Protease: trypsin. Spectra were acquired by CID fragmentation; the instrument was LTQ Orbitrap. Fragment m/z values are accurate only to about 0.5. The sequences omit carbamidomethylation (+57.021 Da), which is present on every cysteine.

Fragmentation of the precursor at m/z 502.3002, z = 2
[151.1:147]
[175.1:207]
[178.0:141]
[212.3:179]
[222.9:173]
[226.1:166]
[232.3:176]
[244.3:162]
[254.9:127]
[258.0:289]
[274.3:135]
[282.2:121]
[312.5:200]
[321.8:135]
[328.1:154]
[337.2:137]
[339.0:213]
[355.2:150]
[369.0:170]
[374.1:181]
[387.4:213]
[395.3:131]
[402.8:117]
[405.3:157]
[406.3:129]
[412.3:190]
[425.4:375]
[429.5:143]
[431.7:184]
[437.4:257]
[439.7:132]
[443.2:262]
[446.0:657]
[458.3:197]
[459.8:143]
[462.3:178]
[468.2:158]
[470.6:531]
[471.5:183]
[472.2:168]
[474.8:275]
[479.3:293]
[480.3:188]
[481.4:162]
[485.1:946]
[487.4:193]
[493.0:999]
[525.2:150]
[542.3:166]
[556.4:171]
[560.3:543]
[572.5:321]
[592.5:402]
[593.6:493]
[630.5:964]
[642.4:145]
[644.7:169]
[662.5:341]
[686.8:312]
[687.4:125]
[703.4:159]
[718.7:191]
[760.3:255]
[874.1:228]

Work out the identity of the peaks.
[(226.1, "y2-H2O"), (244.3, "y2"), (395.3, "y4-NH3"), (412.3, "y4"), (446.0, "y8(2+)"), (479.3, "b4"), (493.0, "precursor-H2O(2+)"), (525.2, "y5"), (592.5, "b5"), (662.5, "y6"), (760.3, "b7")]

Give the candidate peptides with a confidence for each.
IVEHIPAPK
ID confidence: 0.98